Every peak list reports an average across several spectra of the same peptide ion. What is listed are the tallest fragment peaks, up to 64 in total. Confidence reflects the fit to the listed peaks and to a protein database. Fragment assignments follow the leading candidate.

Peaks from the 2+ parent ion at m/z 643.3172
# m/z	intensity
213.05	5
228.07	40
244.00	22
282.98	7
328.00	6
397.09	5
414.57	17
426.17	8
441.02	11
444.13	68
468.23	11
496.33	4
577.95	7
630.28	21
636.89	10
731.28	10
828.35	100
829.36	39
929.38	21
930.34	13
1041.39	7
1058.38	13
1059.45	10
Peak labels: 228.07: b2, 414.57: y8^2+, 426.17: y4-H2O, 441.02: b4-NH3, 444.13: y4, 577.95: y11-H2O^2+, 630.28: y6, 731.28: y7, 828.35: y8, 829.36: y8 iso1, 929.38: y9, 930.34: y9 iso1, 1041.39: y10-NH3, 1058.38: y10, 1059.45: y10 iso1
Assignment: INETPTGEPAEK 99%
PTMs: none | Elemental formula: C54H88N14O22 | Theoretical neutral mass: 1284.6198 Da | Share of listed intensity explained: 85% | Bonds covered: 6 of 11

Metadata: The sample was taken from Zea mays. The spectra were recorded with HCD fragmentation. Fragment masses are of low resolution, good to about 0.5 m/z.